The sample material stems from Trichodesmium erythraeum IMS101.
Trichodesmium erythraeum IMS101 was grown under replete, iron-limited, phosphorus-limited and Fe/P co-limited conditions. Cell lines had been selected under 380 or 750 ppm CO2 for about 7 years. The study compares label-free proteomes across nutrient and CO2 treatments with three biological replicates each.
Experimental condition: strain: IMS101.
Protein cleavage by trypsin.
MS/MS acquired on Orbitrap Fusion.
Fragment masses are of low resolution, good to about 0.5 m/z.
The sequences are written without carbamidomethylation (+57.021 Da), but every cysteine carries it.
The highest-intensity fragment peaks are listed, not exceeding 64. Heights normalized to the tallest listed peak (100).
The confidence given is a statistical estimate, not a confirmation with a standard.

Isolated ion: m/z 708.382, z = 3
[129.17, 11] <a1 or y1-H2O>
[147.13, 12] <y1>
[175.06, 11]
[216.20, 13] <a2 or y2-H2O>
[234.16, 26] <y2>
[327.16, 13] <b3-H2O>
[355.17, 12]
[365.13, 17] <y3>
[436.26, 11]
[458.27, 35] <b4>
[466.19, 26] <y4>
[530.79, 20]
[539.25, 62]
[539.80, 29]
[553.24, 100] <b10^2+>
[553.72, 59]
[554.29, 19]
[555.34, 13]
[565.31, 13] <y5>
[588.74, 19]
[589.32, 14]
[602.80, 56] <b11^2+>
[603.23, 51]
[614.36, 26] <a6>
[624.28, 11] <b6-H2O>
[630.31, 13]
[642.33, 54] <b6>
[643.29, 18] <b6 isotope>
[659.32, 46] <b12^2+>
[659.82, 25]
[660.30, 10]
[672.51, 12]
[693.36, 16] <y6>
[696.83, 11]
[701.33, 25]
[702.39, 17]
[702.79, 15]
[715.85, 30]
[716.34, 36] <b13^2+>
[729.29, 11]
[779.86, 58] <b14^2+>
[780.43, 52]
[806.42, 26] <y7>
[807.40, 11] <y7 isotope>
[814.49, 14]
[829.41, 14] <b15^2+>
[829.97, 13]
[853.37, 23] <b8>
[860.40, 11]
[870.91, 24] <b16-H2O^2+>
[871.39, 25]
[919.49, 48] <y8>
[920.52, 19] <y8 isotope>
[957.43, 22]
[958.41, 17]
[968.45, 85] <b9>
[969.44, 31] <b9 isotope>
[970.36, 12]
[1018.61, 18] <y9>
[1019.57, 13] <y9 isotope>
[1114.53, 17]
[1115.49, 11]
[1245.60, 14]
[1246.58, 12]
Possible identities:
* RSTLPSPNDHVILQVTMSK | very strong, 99%
Mods: none; Formula: C91H155N27O29S; Monoisotopic mass: 2122.1205 Da; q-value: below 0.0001; Protein match: Extracellular solute-binding protein, family 3 (Tery_1998, Q113S7); Taxon: Trichodesmium erythraeum; Neutral mass: 2122.124 Da; Residues the ladder does not order: R1-L4, P5-S6, P7-N8